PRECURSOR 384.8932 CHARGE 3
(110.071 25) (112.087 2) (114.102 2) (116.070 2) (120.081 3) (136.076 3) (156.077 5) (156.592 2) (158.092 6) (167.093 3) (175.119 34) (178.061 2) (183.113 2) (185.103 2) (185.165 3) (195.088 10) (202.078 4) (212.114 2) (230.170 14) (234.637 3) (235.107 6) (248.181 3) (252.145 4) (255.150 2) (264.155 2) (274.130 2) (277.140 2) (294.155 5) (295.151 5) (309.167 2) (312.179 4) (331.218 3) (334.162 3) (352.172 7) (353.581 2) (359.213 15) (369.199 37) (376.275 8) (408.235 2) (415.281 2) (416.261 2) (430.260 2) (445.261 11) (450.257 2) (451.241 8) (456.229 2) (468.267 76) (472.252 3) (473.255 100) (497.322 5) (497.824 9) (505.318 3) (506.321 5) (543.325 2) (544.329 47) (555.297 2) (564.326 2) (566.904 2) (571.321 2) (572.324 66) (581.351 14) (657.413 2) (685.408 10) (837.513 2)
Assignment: [TMT6plex]-ENVIVGHR - 99%
Molecular formula: C47[13C]4H86N15[15N]O14 | Precursor error: -3.1 ppm | Bond coverage: 7 of 7
Fragment assignments:
- immonium H, 110.071
- immonium R-NH3, 112.087
- y2²⁺, 156.592
- y1-NH3, 158.092
- int GH-CO, 167.093
- y1, 175.119
- y3²⁺, 185.103
- int GH, 195.088
- cleaved tag, 230.170
- y4²⁺, 234.637
- int VGH, 294.155
- y2-NH3, 295.151
- y2, 312.179
- a1, 331.218
- y3-NH3, 352.172
- b1, 359.213
- y3, 369.199
- a2, 445.261
- y4-H2O, 450.257
- y4-NH3, 451.241
- b2-NH3, 456.229
- y4, 468.267
- b2, 473.255
- a3, 544.329
- b3-NH3, 555.297
- y5-NH3, 564.326
- b3, 572.324
- y5, 581.351
- a4, 657.413
- b4, 685.408

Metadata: Sampled organism(s): Chryseobacterium sp. P567. Peptides were produced with trypsin as the protease. Fragmentation by HCD; spectra measured on Orbitrap Exploris 480.